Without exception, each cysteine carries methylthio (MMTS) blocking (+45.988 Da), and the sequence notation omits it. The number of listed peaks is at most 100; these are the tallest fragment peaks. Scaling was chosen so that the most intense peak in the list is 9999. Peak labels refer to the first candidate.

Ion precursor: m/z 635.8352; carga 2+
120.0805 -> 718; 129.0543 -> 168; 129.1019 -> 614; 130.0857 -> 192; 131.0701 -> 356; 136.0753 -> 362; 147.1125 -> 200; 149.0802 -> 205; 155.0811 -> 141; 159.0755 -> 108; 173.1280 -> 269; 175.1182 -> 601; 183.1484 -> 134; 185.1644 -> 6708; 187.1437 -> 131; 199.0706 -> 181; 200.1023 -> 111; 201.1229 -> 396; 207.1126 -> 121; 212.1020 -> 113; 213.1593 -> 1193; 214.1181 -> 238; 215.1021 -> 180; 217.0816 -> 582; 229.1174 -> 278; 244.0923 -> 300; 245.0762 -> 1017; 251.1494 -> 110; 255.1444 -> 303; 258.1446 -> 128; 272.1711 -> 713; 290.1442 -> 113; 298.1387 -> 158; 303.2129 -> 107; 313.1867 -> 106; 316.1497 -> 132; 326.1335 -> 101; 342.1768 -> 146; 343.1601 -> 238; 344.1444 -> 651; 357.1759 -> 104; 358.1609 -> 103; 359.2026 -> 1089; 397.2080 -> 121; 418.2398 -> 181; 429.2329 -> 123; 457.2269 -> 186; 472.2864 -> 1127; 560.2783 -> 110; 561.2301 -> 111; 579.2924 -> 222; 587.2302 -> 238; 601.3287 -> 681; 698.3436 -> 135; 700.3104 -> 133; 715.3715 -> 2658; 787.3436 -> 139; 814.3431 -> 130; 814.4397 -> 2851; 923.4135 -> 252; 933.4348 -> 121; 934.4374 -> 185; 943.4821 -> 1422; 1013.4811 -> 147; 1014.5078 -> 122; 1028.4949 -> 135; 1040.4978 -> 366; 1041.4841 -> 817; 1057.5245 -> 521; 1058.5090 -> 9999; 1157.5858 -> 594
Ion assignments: 175.12 is y1 +R, 272.17 is y2 +P, 359.20 is y3 +S, 472.29 is y4 +L, 601.33 is y5 +E, 715.37 is y6 +N, 814.44 is y7 +V, 943.48 is y8 +E, 1058.51 is y9 +N[+0.9840], 1157.59 is y10 +V, 579.29 is y10^2+, 213.16 is b2 +LV, 457.23 is b4 +N[+0.9840]E, 255.14 is y2-17, 342.18 is y3-17, 698.34 is y6-17, 1040.50 is y9-18, 1041.48 is y9-17, 185.16 is a2, 429.23 is a4, 173.13 is internal-LS-28, 201.12 is internal-LS, 214.12 is internal-VN, 215.10 is internal-VN[+0.9840], 217.08 is internal-N[+0.9840]E-28, 229.12 is internal-EV, 244.09 is internal-NE, 245.08 is internal-N[+0.9840]E, 326.13 is internal-VN[+0.9840]E-18, 343.16 is internal-EVN, 344.14 is internal-VN[+0.9840]E, 357.18 is internal-NEL
Rank 1: LVN[+0.9840]EVNELSPR [confident, 99%]
Mods: deamidation on N3 | Intensity explained: 83% | Bond coverage: 10 of 10 | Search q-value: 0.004 | Source protein: RRM domain-containing protein (AXG93_203s1170, A0A176VK52) | Taxon: Marchantia polymorpha

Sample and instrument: Sample species: Marchantia polymorpha. Protease used: trypsin. Fragmentation was carried out by HCD, with Orbitrap Exploris 480 as the instrument.